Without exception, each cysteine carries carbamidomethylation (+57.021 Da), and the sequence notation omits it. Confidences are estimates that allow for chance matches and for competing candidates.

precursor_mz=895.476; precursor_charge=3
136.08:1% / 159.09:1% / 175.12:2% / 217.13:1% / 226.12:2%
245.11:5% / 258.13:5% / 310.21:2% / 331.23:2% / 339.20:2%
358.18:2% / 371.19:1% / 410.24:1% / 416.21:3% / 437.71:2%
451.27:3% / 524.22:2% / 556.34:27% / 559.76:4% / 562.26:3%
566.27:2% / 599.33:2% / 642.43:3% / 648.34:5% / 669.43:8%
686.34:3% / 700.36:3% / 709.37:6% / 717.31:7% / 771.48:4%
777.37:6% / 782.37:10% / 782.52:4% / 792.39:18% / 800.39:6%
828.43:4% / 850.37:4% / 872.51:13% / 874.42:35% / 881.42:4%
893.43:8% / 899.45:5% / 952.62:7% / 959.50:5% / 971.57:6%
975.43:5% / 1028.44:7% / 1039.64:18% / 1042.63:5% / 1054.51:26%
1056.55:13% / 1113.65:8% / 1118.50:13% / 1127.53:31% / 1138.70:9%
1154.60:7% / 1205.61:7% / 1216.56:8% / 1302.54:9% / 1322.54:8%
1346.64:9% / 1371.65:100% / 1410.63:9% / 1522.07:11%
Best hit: LTISSENDDACNLLVSGLLLPQIAK
Estimated confidence: probable, 90%
Chemical formula: C116H198N30O40S; Cleavages seen: 8 of 24; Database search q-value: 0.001; Order taken from the database: L1-D9, A10-L14, G17-L18, P21-Q22, I23-K25
Fragment ions: {"310.21": "b3-18", "331.23": "y3", "556.34": "y5", "669.43": "y6", "782.52": "y7", "952.62": "y9", "975.43": "b9", "1028.44": "b10-18", "1039.64": "y10", "1138.70": "y11", "1302.54": "b12-18"}

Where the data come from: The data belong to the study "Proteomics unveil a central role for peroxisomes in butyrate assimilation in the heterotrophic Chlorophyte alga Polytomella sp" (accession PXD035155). Sampled organism(s): Polytomella sp. SAG 198.80. Experimental condition: strain: SAG 198.80; material: cells; medium: HBP medium with butyrate (1 gC/L); time: exponential growth phase. Enzymatic digestion was performed using trypsin. The experiment used Q Exactive HF as its mass spectrometer.